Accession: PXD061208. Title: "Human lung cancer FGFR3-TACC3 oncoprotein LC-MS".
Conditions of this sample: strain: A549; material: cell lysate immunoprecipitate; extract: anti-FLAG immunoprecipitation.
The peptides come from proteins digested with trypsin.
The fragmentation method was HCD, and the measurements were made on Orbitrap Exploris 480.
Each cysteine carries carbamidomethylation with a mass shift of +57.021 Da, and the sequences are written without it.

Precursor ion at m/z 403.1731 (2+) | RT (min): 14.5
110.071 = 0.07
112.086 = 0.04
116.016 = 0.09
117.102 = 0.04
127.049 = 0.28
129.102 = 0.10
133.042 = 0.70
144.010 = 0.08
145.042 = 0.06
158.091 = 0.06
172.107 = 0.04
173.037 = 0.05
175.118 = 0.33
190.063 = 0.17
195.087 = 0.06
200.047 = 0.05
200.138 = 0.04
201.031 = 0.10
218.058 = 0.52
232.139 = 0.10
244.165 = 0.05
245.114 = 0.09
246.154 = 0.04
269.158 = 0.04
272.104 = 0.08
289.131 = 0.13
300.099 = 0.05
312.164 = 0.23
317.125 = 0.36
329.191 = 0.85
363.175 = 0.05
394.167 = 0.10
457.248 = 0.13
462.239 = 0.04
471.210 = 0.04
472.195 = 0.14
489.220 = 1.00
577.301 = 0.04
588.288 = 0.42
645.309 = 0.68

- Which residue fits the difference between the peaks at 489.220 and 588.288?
  The observed gap, 99.068, agrees with the residue mass of valine (V), 99.068.

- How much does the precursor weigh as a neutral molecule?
  Applying (m/z − 1.00728) × 2 yields 804.332 Da.

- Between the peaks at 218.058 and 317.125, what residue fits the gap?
  Measured gap 99.067 versus residue mass 99.068: a match to valine (V).

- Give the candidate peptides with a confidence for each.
  CGVCPGR
Probability correct: 99%
Other candidates: -

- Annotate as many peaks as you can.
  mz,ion
112.086,immonium R-17
133.042,a1
158.091,y1-17
175.118,y1
190.063,a2
200.047,b2-18
218.058,b2
232.139,y2
245.114,y4^2
289.131,a3
312.164,y3-17
317.125,b3
329.191,y3
394.167,prec-18^2
471.210,y4-18
472.195,y4-17
489.220,y4
588.288,y5
645.309,y6

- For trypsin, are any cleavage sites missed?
  No missed cleavages.

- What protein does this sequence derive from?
  Large ribosomal subunit protein eL34 (RPL34, P49207), residues 46 to 52.

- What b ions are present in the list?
  b2 and b3.

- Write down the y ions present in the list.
  y1, y2, y3, y4, y5 and y6.